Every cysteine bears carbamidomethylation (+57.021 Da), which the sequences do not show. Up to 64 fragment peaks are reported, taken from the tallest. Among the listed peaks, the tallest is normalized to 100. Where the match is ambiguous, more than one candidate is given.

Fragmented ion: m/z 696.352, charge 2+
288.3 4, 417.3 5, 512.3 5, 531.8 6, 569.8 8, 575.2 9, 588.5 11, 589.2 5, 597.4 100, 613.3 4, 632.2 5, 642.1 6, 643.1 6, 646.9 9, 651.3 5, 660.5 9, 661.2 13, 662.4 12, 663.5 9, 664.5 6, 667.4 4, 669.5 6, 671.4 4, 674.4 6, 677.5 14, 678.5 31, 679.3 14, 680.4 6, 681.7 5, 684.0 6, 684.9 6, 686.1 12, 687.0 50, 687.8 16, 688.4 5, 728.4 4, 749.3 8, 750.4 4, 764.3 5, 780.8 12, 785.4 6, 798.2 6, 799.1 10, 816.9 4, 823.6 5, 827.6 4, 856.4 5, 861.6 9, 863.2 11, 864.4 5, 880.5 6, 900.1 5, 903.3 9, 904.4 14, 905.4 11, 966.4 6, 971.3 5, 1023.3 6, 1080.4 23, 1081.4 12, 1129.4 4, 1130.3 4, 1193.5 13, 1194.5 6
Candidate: VVLGCNSSGTELR [confident]
Modifications: only the fixed ones; Chemical formula: C56H98N18O21S; Cleavages seen: 8 of 12; Precursor neutral mass: 1390.689 Da; Residues whose order the peaks leave open: C5-N6, G9-T10, L12-R13
Assigned peaks: 288.3 -> y2, 417.3 -> y3, 575.2 -> y5, 597.4 -> y11(2+), 646.9 -> y12(2+), 687.0 -> p-18(2+), 749.3 -> y7, 750.4 -> y7 M+1, 856.4 -> b9-18, 1023.3 -> y9, 1080.4 -> y10, 1081.4 -> y10 M+1, 1193.5 -> y11, 1194.5 -> y11 M+1

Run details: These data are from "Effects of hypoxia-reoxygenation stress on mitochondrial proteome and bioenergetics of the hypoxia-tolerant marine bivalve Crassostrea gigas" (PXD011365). The analysed material came from Magallana gigas. Gill mitochondria isolated; total proteins separated by 1D PAGE and in-gel trypsin digested (LTQ Orbitrap Classic), or phosphoproteins enriched with Pro-Q Diamond, short 1D PAGE cleanup, in-gel digestion, StageTips; C18 nanoLC, data-dependent CID MS/MS on LTQ Orbitrap Velos. Sample details: material: gill mitochondria; extract: phosphoprotein-enriched mitochondrial proteins. For digestion, trypsin was used. Fragment tolerance: 0.5 m/z.